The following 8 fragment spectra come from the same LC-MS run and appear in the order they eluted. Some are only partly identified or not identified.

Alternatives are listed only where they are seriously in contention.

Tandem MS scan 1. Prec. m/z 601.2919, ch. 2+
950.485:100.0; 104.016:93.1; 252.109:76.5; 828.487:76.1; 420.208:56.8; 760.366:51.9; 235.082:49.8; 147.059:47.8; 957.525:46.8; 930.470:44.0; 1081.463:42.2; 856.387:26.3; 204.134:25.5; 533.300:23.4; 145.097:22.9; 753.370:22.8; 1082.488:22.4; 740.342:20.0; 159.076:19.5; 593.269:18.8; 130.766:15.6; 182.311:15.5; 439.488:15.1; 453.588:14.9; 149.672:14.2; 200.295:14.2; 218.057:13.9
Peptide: NHPLFASC(+71.04)GGK (0.35)
Assignments: y2 = 204.134, b2-NH3 = 235.082, b2 = 252.109, y6 = 593.269, y7 = 740.342, y9 = 950.485

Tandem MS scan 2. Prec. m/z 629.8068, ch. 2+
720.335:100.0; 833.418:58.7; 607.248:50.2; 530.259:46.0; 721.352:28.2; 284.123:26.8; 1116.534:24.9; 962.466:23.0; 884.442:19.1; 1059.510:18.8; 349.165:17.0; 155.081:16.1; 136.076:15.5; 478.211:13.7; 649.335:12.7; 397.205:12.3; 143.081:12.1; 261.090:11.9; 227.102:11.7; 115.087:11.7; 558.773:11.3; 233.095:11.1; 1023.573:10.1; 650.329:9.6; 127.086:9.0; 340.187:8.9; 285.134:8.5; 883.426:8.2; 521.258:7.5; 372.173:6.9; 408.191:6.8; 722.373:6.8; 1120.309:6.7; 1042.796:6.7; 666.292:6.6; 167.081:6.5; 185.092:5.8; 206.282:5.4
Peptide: AAGPELLEEC(+71.04)R (0.75)
Assignments: a2 = 115.087, internal GP-CO = 127.086, b2 = 143.081, internal GP = 155.081, internal PE = 227.102, internal GPE = 284.123, internal PEL = 340.187, y2 = 349.165, internal LEE = 372.173, internal GPEL = 397.205, b5-H2O = 408.191, y3 = 478.211, y8-H2O^2+ = 521.258, y8^2+ = 530.259, y9^2+ = 558.773, y4 = 607.248, y5 = 720.335, y6 = 833.418, y7 = 962.466, y8 = 1059.510, y9 = 1116.534

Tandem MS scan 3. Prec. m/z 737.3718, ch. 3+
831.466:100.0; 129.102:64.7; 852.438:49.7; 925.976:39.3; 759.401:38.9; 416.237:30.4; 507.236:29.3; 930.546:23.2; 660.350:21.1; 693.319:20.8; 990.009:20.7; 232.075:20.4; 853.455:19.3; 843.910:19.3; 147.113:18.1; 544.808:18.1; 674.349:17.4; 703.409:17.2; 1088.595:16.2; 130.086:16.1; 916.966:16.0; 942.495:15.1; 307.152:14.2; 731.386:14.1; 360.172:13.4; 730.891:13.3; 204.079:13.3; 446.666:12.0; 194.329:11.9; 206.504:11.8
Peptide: GC(+71.04)KFWGLGSDGTVGANKNSIK (0.75)
Assignments: y1-H2O = 129.102, y1-NH3 = 130.086, y1 = 147.113, a2 = 204.079, b2 = 232.075, b3 = 360.172, y8^2+ = 416.237, b4 = 507.236, y11^2+ = 544.808, y19^3+ = 660.350, y14^2+ = 674.349, b5 = 693.319, y6 = 703.409, y15^2+ = 730.891, y16^2+ = 759.401, y8 = 831.466, y17^2+ = 852.438, y18-H2O^2+ = 916.966, y18^2+ = 925.976, y9 = 930.546, y19^2+ = 990.009, y11 = 1088.595

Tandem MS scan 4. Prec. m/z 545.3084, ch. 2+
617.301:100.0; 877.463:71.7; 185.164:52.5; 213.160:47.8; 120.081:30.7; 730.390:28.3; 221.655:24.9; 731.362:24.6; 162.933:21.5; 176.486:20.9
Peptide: IVFIGPC(+71.04)AAK (0.35)
Assignments: Imm-F = 120.081, a2 = 185.164, b2 = 213.160, y6 = 617.301, y7 = 730.390, y8 = 877.463

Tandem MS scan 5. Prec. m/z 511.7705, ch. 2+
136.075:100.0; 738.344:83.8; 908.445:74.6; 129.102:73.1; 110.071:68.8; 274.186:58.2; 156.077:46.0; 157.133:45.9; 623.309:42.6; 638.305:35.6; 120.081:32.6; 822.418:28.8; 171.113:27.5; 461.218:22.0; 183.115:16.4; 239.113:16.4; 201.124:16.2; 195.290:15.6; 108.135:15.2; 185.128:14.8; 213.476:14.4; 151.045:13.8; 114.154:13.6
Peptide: IGIDFSDVR at M+1 (0.99)
Mods: none | Calculated mass: 1020.5240 Da | Cleavages seen: 5 of 8 | Residues the ladder does not order: F5-D7, V8-R9
Assignments: Imm-F = 120.081, b2 = 171.113, y2 = 274.186, y5 = 623.309, y6 = 738.344, y8 = 908.445

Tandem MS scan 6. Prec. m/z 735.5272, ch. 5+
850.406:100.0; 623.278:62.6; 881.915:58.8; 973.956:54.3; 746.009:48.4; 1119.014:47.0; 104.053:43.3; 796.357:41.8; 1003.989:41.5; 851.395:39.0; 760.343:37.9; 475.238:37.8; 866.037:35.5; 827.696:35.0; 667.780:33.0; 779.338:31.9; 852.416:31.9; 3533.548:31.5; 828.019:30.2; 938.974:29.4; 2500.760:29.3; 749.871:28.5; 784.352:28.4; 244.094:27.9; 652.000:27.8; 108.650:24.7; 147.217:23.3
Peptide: HNLEEINVMNEDGTMNELAGKYAGMDRYEC(+71.04)R (0.35)
Assignments: Imm-M = 104.053, internal NE = 244.094, b8^2+ = 475.238, b5 = 623.278, y10^2+ = 667.780, y19^3+ = 746.009, y12^2+ = 760.343, y20^3+ = 784.352, b7 = 850.406, y14^2+ = 852.416, y16^2+ = 973.956

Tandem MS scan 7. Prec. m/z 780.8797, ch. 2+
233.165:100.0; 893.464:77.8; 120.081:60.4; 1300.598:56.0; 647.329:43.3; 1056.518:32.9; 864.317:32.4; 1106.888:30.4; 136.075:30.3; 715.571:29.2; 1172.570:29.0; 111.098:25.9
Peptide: FIEDYFVQLC(+71.04)GR (0.35)
Assignments: Imm-F = 120.081, Imm-Y = 136.075, a2 = 233.165, y5 = 647.329, y7 = 893.464, y8 = 1056.518, y10 = 1300.598

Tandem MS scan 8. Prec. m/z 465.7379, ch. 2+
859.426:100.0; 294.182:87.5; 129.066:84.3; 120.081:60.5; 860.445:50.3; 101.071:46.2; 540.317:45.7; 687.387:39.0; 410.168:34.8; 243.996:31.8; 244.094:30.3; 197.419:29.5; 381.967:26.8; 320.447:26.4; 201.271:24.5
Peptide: AGDFFVFK (0.99)
Mods: none | Calculated mass: 929.4647 Da | Precursor error: -3.7 ppm | Cleavages seen: 5 of 7 | Residues the ladder does not order: F5-V6, F7-K8
Assignments: a2 = 101.071, Imm-F = 120.081, b2 = 129.066, b3 = 244.094, y2 = 294.182, internal DFF = 410.168, y4 = 540.317, y5 = 687.387, y7 = 859.426

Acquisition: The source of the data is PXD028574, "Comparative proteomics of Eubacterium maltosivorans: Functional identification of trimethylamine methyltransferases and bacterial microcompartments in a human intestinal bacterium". Sample organism: Eubacterium maltosivorans. Cell pellets were sonicated, reduced (DTT), denatured (urea), alkylated (acrylamide), cleaned up by PAC on speedbeads, trypsin-digested overnight; peptides analysed by nanoLC-MS/MS on an Orbitrap Exploris 480. The protein sample was treated with trypsin for digestion. Tandem mass spectra were obtained on Orbitrap Exploris 480 by means of HCD fragmentation.